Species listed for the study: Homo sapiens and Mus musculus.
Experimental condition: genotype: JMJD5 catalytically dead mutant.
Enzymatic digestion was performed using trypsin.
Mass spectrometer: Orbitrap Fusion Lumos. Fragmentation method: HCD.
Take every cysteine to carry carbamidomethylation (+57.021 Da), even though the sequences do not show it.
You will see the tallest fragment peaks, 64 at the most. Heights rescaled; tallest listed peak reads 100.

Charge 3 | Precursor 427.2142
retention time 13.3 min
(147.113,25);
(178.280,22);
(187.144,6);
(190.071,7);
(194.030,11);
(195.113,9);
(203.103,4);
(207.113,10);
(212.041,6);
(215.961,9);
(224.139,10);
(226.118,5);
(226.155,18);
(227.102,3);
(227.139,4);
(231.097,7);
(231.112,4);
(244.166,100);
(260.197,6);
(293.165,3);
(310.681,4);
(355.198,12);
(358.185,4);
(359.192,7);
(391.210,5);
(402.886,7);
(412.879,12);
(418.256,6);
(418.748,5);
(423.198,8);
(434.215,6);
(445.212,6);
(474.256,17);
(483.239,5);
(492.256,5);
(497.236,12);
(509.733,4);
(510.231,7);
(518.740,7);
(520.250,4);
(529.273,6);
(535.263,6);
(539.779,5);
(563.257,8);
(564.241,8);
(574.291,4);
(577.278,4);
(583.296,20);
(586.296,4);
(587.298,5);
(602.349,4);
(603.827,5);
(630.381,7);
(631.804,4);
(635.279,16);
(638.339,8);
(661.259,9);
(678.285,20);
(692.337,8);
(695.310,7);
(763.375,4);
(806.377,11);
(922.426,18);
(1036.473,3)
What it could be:
1) [Carbamyl]-AYREDKTEPK, 90%
Matched intensity: 54% | Cleavages seen: 7 of 9 | Protein: Cyclin-dependent kinase 13 (CDK13, Q14004) | Protein's organism: Homo sapiens | Observed mass: 1278.621 Da | Order taken from the database: Y2-R3, T7-E8
Annotation:
244.166 y2
147.113 y1
678.285 b5
583.296 y9++
226.155 y2-H2O
474.256 y4
355.198 y3-H2O
806.377 b6
661.259 b5-NH3
563.257 b4
564.241 internal-YRED
518.740 b8++
359.192 y6++
231.097 internal-TE
434.215 b3
535.263 a4
445.212 b7-H2O++
529.273 internal-REDK
203.103 internal-TE-CO
574.291 y9-H2O++
509.733 b8-H2O++
602.349 y5
227.139 y2-NH3
227.102 internal-EP
1036.473 b8
293.165 y5-NH3++